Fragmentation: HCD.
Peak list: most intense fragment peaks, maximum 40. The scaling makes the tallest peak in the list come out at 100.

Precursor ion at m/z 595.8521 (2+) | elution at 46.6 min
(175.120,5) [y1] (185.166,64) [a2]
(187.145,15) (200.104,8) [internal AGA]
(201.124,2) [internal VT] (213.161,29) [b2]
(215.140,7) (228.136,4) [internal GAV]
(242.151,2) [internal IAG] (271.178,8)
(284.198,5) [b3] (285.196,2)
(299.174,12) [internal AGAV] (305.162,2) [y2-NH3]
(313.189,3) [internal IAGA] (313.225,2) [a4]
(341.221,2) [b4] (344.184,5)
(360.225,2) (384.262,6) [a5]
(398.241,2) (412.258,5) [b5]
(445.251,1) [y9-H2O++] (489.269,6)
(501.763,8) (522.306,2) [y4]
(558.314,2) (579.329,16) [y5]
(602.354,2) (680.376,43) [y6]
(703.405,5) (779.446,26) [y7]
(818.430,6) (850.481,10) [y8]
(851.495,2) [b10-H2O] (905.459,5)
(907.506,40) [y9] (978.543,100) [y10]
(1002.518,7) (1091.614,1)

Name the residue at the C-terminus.
Residue: arginine (R).

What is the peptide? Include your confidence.
VIAGAVTGSLFR
Estimated confidence: high

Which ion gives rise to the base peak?
Ion: y10. m/z: 978.543. Corresponds to the last 10 residues (AGAVTGSLFR), charge 1+.

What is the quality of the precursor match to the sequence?
The error is +6.5 ppm relative to the theoretical m/z of 595.8482.

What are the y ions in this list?
y1, y4, y5, y6, y7, y8, y9 and y10.